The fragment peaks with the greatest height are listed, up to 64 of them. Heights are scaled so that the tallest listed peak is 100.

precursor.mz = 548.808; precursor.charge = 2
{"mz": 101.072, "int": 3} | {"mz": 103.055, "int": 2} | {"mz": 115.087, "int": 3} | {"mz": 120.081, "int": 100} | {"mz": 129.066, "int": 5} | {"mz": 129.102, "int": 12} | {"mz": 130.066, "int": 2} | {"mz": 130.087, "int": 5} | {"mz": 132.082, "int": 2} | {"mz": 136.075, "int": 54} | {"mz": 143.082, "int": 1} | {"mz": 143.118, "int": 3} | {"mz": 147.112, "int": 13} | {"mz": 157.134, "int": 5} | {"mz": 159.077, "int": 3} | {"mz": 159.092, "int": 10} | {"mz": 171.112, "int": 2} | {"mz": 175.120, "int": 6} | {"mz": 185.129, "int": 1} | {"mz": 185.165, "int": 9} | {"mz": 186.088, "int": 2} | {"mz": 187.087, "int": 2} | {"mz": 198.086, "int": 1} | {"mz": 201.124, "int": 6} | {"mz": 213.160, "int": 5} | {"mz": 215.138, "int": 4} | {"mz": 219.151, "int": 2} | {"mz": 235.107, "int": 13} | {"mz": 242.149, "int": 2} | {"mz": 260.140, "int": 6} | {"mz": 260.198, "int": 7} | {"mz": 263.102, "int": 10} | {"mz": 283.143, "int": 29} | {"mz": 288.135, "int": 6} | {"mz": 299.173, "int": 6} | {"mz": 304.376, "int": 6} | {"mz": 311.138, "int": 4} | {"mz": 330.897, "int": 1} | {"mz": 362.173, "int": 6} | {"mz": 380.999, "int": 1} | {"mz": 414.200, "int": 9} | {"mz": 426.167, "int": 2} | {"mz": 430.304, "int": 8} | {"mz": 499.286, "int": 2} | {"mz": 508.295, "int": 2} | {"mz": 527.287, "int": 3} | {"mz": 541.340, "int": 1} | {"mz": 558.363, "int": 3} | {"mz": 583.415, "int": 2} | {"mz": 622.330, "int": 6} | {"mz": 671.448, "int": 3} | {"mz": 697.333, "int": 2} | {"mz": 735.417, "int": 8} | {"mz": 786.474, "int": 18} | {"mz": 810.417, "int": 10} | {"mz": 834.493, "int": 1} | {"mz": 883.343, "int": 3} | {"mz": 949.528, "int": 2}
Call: FYDIQGLLK, 99%
Mods: none
Molecular formula: C53H81N11O14
From protein: adenine phosphoribosyltransferase (PCOR1329_LOCUS19881, A0ABN9RGG5)
Order taken from the database: G6-L7
Interpreted peaks:
- immonium Q, 101.072
- immonium F, 120.081
- y1-H2O, 129.102
- y1-NH3, 130.087
- immonium Y, 136.075
- GL-CO internal, 143.118
- y1, 147.112
- GL internal, 171.112
- QG internal, 186.088
- IQ internal, 242.149
- y2, 260.198
- a2, 283.143
- IQG internal, 299.173
- b2, 311.138
- DIQG internal, 414.200
- b3, 426.167
- y4, 430.304
- y5-NH3, 541.340
- y5, 558.363
- y6, 671.448
- y7, 786.474
- y8, 949.528

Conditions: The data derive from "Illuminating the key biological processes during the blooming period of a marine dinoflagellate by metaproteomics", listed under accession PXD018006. Species sampled: Prorocentrum donghaiense. The sample: material: cells (field phytoplankton); setting: coastal sea, dinoflagellate bloom area; extract: tryptic peptides, high-pH reversed-phase fraction. Protein digestion was performed with trypsin. For these measurements the instrument was Q Exactive HF and fragmentation was done by HCD.